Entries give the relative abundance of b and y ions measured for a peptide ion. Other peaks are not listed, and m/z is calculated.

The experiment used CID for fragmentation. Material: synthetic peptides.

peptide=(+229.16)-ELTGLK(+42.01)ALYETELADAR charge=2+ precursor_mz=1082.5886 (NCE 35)
359.213 260 b1
361.183 40 y3
432.220 70 y4
472.297 310 b2
545.304 270 y5
549.342 30 b8^2+
573.345 320 b3
590.796 30 y10^2+
626.314 20 y11^2+
630.366 430 b4
674.347 80 y6
695.395 20 b10^2+
711.367 10 y12^2+
743.450 549 b5
745.919 40 b11^2+
767.909 20 y13^2+
775.394 460 y7
796.420 30 y14^2+
810.440 30 b12^2+
866.982 20 b13^2+
902.501 40 b14^2+
903.486 30 y16^2+
904.437 280 y8
913.556 979 b6
960.014 70 b15^2+
984.593 999 b7
995.533 50 b16^2+
1067.500 390 y9
1097.677 599 b8
1180.584 519 y10
1251.622 789 y11
1260.740 300 b9
1389.783 350 b10
1421.727 649 y12
1490.830 90 b11
1534.811 140 y13
1591.833 470 y14
1619.873 160 b12
1692.880 360 y15
1732.957 110 b13
1803.994 70 b14
1805.964 240 y16
1919.021 390 b15
1990.058 90 b16

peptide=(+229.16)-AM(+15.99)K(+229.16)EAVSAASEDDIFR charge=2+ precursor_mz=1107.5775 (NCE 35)
435.271 666 y3
550.298 999 y4
1280.612 333 y12
1664.857 999 b12
1779.884 666 b13

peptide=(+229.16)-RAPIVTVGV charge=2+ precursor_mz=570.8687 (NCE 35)
175.108 30 y2
274.176 40 y3
334.226 40 b4^2+
375.224 20 y4
383.760 120 b5^2+
386.271 40 b1
434.284 679 b6^2+
457.308 50 b2
483.819 919 b7^2+
512.329 999 b8^2+
667.445 60 b4
684.429 20 y7
766.514 190 b5
867.561 240 b6
966.630 80 b7
1023.651 30 b8